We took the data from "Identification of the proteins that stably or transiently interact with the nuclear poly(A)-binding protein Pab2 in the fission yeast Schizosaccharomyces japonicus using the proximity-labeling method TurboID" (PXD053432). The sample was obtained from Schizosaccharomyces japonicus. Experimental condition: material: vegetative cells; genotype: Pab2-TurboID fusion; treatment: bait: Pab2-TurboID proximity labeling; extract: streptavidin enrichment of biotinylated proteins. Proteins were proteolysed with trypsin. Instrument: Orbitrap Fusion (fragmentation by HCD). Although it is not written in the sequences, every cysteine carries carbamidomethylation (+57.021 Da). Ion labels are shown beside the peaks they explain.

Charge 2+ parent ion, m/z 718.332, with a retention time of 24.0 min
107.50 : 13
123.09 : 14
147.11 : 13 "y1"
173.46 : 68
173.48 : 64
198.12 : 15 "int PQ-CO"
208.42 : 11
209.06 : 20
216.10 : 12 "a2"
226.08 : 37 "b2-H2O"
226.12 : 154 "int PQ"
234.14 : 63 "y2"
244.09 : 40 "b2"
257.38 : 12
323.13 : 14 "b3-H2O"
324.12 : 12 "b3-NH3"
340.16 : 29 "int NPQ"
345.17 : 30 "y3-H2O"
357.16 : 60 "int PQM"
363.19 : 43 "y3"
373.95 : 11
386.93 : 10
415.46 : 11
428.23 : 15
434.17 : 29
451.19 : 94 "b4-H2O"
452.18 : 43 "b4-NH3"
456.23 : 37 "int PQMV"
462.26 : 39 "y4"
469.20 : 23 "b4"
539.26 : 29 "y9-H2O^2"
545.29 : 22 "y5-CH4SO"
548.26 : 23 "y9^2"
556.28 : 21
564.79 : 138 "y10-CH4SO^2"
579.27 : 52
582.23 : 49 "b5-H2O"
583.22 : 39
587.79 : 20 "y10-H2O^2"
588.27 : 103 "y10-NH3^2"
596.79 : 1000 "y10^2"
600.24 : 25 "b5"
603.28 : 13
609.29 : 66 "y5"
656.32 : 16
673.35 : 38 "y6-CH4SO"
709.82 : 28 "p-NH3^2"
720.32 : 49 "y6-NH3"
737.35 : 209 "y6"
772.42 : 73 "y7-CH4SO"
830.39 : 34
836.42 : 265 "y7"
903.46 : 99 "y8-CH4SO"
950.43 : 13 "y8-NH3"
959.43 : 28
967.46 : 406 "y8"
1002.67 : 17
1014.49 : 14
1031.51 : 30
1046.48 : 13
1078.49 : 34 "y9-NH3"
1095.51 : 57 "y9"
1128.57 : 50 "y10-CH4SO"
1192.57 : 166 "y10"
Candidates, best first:
* ENPQMVQM[Oxidation]VESK	99%
Molecular formula: C58H98N16O22S2
Calculated monoisotopic mass: 1434.6483 Da
Cleavages seen: 10 of 11
Organism: Schizosaccharomyces japonicus
Precursor neutral mass: 1434.649 Da